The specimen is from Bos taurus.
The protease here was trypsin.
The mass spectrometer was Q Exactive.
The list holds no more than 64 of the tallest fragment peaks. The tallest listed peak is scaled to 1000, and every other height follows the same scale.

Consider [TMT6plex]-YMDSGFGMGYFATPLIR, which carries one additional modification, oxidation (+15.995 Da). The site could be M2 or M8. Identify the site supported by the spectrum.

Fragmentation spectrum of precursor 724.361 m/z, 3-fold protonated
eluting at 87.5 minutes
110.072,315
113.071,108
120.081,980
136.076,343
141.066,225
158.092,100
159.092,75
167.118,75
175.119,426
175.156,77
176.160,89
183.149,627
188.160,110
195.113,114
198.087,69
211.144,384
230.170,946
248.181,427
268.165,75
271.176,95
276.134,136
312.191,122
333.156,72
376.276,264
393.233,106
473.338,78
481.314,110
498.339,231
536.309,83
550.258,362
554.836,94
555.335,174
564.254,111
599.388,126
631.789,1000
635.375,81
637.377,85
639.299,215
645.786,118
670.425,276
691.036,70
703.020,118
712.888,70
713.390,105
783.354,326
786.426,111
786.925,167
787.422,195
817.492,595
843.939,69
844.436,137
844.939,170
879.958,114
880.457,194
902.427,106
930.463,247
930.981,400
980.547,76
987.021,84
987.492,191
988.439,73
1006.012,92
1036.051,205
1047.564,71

The modification resides on M8; written in full, [TMT6plex]-YMDSGFGM[Oxidation]GYFATPLIR. Judged by b3 at 639.299 and b5 at 783.354, the fit is to M8 and not to M2.

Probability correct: 0.90
Assigned peaks: imm. F (120.081), imm. Y (136.076), y1-17 (158.092), y1 (175.119), intact tag (230.170), y2-17 (271.176), int(TPL) (312.191), b1 (393.233), y4-17 (481.314), y4 (498.339), y5 (599.388), b3 (639.299), y6 (670.425), prec-64^3 (703.020), b5 (783.354), y7 (817.492), y8 (980.547)